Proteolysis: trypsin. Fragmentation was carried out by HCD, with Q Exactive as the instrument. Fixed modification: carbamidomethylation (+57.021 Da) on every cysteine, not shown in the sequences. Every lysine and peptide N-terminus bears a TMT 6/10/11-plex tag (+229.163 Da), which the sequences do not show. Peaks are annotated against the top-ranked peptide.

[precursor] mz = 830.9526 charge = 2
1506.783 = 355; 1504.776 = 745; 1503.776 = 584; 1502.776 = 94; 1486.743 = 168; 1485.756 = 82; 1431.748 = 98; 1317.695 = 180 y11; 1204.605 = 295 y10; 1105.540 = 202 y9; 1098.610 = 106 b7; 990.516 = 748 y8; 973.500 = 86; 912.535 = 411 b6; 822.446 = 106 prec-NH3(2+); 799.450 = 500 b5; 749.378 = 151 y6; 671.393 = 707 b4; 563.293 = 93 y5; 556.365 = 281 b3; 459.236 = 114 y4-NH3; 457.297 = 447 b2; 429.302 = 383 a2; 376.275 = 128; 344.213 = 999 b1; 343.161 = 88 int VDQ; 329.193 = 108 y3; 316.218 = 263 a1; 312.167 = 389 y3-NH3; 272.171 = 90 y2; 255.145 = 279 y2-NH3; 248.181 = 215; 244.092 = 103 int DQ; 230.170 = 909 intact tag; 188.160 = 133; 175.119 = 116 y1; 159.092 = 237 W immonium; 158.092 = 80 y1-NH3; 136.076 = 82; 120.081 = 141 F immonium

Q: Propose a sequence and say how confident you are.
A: NIVDQIWSFGPR
Est. probability: 0.99
Runners-up: n/a

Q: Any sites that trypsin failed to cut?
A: Missed sites: 0.

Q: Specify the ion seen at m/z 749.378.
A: m/z 749.378 is y6: the last 6 residues (WSFGPR), charge 1+.

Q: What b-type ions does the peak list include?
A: b1, b2, b3, b4, b5, b6 and b7.